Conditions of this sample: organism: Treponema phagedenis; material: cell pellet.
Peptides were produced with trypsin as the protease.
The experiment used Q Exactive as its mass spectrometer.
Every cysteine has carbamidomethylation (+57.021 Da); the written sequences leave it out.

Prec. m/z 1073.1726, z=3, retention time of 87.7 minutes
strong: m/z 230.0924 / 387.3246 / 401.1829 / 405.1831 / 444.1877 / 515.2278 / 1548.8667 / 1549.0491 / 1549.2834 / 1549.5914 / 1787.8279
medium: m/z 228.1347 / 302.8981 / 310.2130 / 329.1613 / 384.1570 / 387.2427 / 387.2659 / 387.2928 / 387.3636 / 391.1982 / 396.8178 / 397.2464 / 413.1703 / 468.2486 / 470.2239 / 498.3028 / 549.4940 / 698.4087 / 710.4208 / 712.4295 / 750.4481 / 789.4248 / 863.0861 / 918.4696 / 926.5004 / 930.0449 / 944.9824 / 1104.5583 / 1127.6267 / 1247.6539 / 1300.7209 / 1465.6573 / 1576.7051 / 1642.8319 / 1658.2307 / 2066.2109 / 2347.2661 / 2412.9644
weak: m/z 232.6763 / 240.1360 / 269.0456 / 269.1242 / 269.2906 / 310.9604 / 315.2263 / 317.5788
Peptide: [Carbamyl]-WVDAYPIVSIEDPLDQNDWEGYAHITK
How sure: weak
Fragment matches:
mz,ion
498.30,y4
789.42,y7
918.47,y8
1104.56,y9
1576.71,y13
230.09,b1
329.16,b2
444.19,b3
515.23,b4
310.21,int PIV
397.25,int PIVS